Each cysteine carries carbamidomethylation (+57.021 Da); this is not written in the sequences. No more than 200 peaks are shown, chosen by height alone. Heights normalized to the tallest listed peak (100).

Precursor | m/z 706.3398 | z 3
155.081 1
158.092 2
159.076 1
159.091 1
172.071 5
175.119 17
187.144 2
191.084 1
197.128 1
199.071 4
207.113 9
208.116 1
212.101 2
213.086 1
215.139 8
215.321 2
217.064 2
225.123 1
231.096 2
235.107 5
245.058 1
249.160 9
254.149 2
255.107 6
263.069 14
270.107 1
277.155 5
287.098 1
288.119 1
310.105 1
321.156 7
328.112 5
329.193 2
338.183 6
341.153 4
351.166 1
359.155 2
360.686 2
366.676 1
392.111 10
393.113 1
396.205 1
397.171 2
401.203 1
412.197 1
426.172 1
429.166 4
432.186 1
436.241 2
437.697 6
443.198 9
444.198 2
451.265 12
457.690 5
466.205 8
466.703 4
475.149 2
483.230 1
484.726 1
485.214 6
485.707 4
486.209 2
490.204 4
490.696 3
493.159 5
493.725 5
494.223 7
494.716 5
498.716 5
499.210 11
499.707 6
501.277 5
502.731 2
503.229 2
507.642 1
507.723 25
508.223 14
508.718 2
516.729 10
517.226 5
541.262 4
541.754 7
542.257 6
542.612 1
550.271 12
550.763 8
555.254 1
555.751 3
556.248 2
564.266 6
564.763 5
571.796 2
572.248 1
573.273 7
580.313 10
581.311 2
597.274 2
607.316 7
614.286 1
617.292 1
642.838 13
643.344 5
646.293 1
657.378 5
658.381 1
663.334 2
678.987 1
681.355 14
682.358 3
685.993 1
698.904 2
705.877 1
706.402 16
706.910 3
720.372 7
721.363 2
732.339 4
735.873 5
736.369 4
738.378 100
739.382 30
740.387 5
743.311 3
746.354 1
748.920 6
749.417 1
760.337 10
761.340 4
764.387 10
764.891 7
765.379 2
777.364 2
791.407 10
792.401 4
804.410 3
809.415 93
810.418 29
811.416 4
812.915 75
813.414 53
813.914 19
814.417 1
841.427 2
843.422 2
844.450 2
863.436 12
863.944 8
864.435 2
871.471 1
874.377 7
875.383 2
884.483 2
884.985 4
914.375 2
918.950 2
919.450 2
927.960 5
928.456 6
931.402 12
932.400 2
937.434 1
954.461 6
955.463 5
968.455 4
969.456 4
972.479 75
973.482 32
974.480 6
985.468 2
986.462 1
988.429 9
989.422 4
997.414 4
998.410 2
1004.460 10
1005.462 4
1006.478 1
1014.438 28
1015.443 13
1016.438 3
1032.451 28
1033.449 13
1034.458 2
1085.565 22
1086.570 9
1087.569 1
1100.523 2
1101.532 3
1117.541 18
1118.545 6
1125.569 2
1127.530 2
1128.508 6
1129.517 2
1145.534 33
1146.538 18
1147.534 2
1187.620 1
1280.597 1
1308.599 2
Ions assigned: 175.119 is y1, 338.183 is y2, 451.265 is y3, 580.313 is y4, 681.355 is y5, 738.378 is y6, 809.415 is y7, 972.479 is y8, 1085.565 is y9, 172.071 is b2, 287.098 is b3, 443.198 is b4, 597.274 is b6, 760.337 is b7, 874.377 is b8, 437.697 is b8^2+, 931.402 is b9, 466.205 is b9^2+, 1032.451 is b10, 516.729 is b10^2+, 1145.534 is b11, 573.273 is b11^2+, 1308.599 is b12, 158.092 is y1-NH3, 321.156 is y2-NH3, 720.372 is y6-H2O, 360.686 is y6-H2O^2+, 791.407 is y7-H2O, 396.205 is y7-H2O^2+, 954.461 is y8-H2O, 426.172 is b4-NH3, 743.311 is b7-NH3, 914.375 is b9-NH3, 457.690 is b9-NH3^2+, 1014.438 is b10-H2O, 507.723 is b10-H2O^2+, 1127.530 is b11-H2O, 1128.508 is b11-NH3, 564.266 is b11-H2O^2+, 646.293 is b12-NH3^2+, 732.339 is a7, 1004.460 is a10, 1117.541 is a11, 1280.597 is a12, 155.081 is internal-PG, 159.076 is internal-GT, 187.144 is internal-TL-CO, 197.128 is internal-TL-H2O, 207.113 is internal-YA-CO, 213.086 is internal-TE-H2O, 215.139 is internal-TL, 231.096 is internal-TE, 235.107 is internal-YA, 249.160 is internal-LY-CO, 270.107 is internal-GTE-H2O, 277.155 is internal-LY, 288.119 is internal-GTE, 359.155 is internal-AGTE, 401.203 is internal-GTEI, 432.186 is internal-PGYN, 208.116 is internal-YA-CO isotope, 444.198 is b4 isotope, 466.703 is b9^2+ isotope, 508.223 is b10-H2O^2+ isotope, 517.226 is b10^2+ isotope, 564.763 is b11-H2O^2+ isotope, 581.311 is y4 isotope, 682.358 is y5 isotope, 739.382 is y6 isotope, 740.387 is y6 2nd isotope, 761.340 is b7 isotope, 810.418 is y7 isotope, 811.416 is y7 2nd isotope, 875.383 is b8 isotope, 932.400 is b9 isotope, 955.463 is y8-H2O isotope, 973.482 is y8 isotope, 974.480 is y8 2nd isotope, 1005.462 is a10 isotope, 1015.443 is b10-H2O isotope, 1016.438 is b10-H2O 2nd isotope, 1033.449 is b10 isotope, 1034.458 is b10 2nd isotope, 1086.570 is y9 isotope, 1087.569 is y9 2nd isotope, 1118.545 is a11 isotope, 1129.517 is b11-NH3 isotope, 1146.538 is b11 isotope, 1147.534 is b11 2nd isotope
Match: NGDRPGYNGTLYAGTEIYR - 99%
Elemental formula: C92H137N27O31
Precursor mass error: +0.1 ppm
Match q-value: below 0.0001
Protein: Leu/Ile/Val/Thr-binding protein putative signal peptide (FRAAL1482, Q0RQN5)
Location: 174-192
Protein's organism: Frankia alni
Precursor neutral mass: 2115.998 Da
Stretches of unproven order: N1-G2, P5-G6

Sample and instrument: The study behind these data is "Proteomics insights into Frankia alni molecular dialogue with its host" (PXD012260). This one is from Frankia alni ACN14a. Conditions of this sample: strain: ACN14a. Cleavage enzyme: trypsin. Measured on Q Exactive.